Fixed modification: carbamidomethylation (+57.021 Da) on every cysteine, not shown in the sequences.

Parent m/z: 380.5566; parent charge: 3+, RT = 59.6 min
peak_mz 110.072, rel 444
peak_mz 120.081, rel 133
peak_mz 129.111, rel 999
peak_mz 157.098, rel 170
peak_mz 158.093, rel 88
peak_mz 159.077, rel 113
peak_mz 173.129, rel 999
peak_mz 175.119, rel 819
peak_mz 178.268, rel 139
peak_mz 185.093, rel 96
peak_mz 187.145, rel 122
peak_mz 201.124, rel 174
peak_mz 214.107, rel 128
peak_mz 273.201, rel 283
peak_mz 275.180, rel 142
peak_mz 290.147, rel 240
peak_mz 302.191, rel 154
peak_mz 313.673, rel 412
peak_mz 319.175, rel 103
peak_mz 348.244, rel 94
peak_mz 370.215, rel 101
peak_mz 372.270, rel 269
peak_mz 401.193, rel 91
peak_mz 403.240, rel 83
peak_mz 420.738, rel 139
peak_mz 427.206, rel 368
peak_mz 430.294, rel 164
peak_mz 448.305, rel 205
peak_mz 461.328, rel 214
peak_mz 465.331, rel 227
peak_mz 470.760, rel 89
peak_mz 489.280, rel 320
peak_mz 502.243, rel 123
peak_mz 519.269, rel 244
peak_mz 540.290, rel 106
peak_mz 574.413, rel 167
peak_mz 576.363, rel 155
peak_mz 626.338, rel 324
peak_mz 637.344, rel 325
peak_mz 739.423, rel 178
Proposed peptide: SIVTLHNSIR (low) or SIVTLHNSLR (low)
Measured neutral mass: 1138.648 Da
Matched peaks for the first candidate:
* 110.072 = imm(H)
* 158.093 = y1-NH3
* 173.129 = a2
* 175.119 = y1
* 201.124 = b2
* 313.673 = y5 2+
* 370.215 = y6 2+
* 420.738 = y7 2+
* 489.280 = y4
* 626.338 = y5
* 739.423 = y6

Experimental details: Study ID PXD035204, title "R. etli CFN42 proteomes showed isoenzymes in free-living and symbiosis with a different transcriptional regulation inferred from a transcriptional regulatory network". Sample source (organism): Rhizobium etli CFN 42. Sample conditions: strain: CFN42; material: free-living cells; setting: free-living culture; time: 6 h growth; medium: minimal medium with ammonium chloride and succinate. Proteins were cut into peptides with trypsin. Peptides were fragmented with HCD and the spectra were recorded on LTQ.